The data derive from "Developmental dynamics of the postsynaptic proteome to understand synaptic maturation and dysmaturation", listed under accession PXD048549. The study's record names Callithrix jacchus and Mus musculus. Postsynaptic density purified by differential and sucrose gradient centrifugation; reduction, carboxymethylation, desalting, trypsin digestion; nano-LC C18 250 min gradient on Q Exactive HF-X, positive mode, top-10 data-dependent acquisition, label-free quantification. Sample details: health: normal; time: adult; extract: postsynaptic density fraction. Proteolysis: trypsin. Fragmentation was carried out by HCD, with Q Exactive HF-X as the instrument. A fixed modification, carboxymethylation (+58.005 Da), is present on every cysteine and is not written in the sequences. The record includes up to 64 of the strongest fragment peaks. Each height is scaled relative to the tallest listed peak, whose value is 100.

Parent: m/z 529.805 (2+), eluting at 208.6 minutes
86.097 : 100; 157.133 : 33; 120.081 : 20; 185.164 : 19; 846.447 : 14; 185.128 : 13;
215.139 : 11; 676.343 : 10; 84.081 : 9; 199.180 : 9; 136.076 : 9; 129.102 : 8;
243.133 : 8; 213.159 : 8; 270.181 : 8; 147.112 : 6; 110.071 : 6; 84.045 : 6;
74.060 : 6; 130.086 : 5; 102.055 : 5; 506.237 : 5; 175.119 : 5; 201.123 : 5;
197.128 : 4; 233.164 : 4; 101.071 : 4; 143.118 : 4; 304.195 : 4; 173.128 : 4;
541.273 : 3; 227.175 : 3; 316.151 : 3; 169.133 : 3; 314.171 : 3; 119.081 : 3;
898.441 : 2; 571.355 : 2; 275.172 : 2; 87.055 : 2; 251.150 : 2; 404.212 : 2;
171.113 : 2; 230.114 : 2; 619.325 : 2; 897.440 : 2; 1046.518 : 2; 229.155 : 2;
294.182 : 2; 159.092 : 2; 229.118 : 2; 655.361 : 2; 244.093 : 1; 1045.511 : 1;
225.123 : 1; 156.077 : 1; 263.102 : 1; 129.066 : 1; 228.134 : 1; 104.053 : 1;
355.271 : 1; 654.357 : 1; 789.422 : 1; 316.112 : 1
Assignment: VLGLGLGCLR 0.99
Mods: only the fixed ones
Molecular formula: C46H83N13O13S
Calculated mass: 1057.5954 Da
Explained intensity: 43%
Cleavages seen: 6 of 9
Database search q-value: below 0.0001
Order not fixed by the main ion series: V1-L2, G7-L9
Explained peaks: imm(L/I) (86.097); int LG-28 (143.118); int LG (171.113); y1 (175.119); a2 (185.164); b2 (213.159); int GLG (228.134); b3 (270.181); y4 (506.237); y5 (619.325); y6 (676.343); y7 (789.422); y8 (846.447)